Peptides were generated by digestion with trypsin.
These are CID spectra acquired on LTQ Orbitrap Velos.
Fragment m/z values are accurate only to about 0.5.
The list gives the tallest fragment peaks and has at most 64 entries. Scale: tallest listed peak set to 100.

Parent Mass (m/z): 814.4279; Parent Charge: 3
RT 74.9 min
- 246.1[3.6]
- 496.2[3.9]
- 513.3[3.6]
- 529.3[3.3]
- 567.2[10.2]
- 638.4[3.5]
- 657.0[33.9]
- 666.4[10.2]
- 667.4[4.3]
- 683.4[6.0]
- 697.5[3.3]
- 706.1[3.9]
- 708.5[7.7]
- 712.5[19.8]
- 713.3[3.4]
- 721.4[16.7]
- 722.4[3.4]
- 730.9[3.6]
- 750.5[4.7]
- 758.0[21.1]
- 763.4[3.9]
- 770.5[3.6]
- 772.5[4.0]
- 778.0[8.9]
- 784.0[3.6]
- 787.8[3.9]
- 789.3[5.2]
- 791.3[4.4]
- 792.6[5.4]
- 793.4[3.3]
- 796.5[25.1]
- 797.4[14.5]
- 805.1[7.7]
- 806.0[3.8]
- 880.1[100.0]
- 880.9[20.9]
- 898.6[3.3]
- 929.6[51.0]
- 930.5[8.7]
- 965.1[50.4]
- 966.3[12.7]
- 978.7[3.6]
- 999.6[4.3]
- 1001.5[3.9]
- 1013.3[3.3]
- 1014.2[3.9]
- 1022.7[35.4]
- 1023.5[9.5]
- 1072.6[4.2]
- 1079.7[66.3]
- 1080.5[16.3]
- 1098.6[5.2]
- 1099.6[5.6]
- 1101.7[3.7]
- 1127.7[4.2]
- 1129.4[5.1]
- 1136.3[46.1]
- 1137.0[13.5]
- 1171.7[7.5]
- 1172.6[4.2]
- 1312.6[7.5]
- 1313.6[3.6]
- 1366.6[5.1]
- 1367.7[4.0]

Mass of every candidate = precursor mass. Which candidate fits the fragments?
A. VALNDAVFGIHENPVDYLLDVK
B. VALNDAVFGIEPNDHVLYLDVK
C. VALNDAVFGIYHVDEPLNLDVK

Select B (VALNDAVFGIEPNDHVLYLDVK).

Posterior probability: 99%
Annotation:
246.1,y2+
750.5,y6+
1101.7,y9+
1312.6,y11+
657.0,y11++
721.4,y12++
778.0,y13++
880.1,y15++
929.6,y16++
965.1,y17++
1022.7,y18++
1079.7,y19++
1136.3,y20++
758.0,y20+++
1171.7,y21++
513.3,b5+
683.4,b7+
1098.6,b20++
712.5,y12-H2O++
496.2,b5-NH3+
567.2,b6-NH3+
666.4,b7-NH3+
667.4,b7-NH3+ 13C
1313.6,y11+ 13C